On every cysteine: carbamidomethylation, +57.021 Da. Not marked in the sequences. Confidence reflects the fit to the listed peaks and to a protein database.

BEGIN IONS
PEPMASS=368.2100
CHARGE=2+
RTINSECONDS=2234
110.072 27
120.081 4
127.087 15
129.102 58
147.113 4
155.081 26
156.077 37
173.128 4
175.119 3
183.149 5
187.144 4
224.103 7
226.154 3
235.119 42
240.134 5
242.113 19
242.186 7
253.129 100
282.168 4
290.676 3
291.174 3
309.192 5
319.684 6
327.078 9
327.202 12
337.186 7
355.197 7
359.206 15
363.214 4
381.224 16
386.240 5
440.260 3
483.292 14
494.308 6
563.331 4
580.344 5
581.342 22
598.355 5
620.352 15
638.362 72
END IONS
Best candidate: PGSIKPH, probability 99%
Precursor mass error: -2.8 ppm | Intensity explained: 81% | Cleavages seen: 6 of 6
Identified fragments: y1 (156.077), y2 (253.129), y3 (381.224), y4 (494.308), y5 (581.342), y5(2+) (291.174), y6 (638.362), y6(2+) (319.684), b2 (155.081), b3 (242.113), b4 (355.197), b5 (483.292), b6 (580.344), b6(2+) (290.676), y2-H2O (235.119), y3-H2O (363.214), y5-H2O (563.331), y6-H2O (620.352), b3-H2O (224.103), b4-H2O (337.186), a2 (127.087), a4 (327.202), parent-H2O(2+) (359.206), internal KP (226.154), internal IK (242.186), internal GSIK (386.240), Imm-H (110.072)

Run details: The biological material was derived from Homo sapiens. The method of fragmentation was HCD.